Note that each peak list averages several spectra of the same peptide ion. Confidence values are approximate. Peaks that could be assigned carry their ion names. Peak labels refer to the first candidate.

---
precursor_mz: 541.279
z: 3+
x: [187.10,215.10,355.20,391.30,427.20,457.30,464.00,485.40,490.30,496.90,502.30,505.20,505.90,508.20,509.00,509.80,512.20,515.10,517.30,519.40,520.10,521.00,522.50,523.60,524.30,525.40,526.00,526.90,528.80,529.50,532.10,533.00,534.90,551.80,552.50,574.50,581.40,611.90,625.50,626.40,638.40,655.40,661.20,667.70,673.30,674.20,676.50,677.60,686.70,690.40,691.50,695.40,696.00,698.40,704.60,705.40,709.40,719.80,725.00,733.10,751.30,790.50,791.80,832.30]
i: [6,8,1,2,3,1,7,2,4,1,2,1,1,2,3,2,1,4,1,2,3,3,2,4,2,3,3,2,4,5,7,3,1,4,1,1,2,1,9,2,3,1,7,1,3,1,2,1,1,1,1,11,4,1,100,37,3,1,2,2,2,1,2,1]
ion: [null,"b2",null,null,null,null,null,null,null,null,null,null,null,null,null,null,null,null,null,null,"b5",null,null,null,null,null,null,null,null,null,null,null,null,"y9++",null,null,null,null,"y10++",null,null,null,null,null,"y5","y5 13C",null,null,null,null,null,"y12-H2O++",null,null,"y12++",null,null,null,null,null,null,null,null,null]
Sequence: TLSAFSDQVIEFHK
Certainty: probable, 90%
Calculated mass: 1620.8148 Da | Matched intensity: 45% | Source protein: Probable Rho-GTPase-activating protein 7 (rga7, O94466) | Organism: Schizosaccharomyces pombe

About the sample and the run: Sample: Schizosaccharomyces pombe. Ions fragmented via CID. MS2 resolution: low (0.5 m/z tolerance).